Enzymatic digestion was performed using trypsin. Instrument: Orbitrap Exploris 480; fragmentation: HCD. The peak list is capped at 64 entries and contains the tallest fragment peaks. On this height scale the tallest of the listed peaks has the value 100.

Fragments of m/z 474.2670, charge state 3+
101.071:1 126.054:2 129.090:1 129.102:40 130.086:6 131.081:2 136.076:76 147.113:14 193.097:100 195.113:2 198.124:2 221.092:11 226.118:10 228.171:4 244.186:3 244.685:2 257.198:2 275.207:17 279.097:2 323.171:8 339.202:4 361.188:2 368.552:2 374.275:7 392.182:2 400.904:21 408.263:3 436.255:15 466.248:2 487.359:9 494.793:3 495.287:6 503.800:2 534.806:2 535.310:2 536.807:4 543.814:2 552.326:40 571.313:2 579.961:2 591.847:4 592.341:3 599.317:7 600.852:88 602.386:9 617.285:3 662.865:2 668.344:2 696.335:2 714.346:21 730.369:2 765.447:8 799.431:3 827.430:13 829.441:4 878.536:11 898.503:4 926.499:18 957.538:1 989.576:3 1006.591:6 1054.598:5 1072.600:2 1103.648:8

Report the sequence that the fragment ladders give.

At charge 3+, a precursor m/z of 474.2670 gives a neutral mass of 1419.779 Da.

y ions in order from the C-terminus, measured from water plus a proton (19.018):
y1 147.113: +128.095 = K
y2 275.207: +128.094 = K
y3 374.275: +99.068 = V
y4 487.359: +113.084 = L/I
y5 602.386: +115.027 = D
y6 765.447: +163.061 = Y
y7 878.536: +113.089 = L/I
y8 1006.591: +128.055 = Q
y9 1103.648: +97.057 = P
Step from the final y ion to the whole peptide (MH+): 317.14 = tentatively M + W, order unknown

From these steps alone: [317.14]PQLYDLVKK. I and L are not distinguished.

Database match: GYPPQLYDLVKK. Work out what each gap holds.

- GYP: calculated 317.138, observed 317.14
Whole peptide: calculated 1419.776 Da, measured 1419.779.

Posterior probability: 99%
Peak assignments: 147.113 = y1; 275.207 = y2; 374.275 = y3; 487.359 = y4; 244.186 = y4²⁺; 602.386 = y5; 765.447 = y6; 878.536 = y7; 1006.591 = y8; 503.800 = y8²⁺; 1103.648 = y9; 552.326 = y9²⁺; 368.552 = y9³⁺; 600.852 = y10²⁺; 400.904 = y10³⁺; 221.092 = b2; 129.102 = y1-H2O; 130.086 = y1-NH3; 257.198 = y2-H2O; 494.793 = y8-H2O²⁺; 495.287 = y8-NH3²⁺; 543.814 = y9-NH3²⁺; 591.847 = y10-H2O²⁺; 592.341 = y10-NH3²⁺; 193.097 = a2; 195.113 = int. PP; 198.124 = int. PQ-CO; 226.118 = int. PQ; 228.171 = int. VK; 279.097 = int. YD; 323.171 = int. PPQ; 339.202 = int. PQL; 392.182 = int. LYD; 436.255 = int. PPQL; 599.317 = int. PPQLY; 714.346 = int. PPQLYD; 101.071 = Q immonium; 136.076 = Y immonium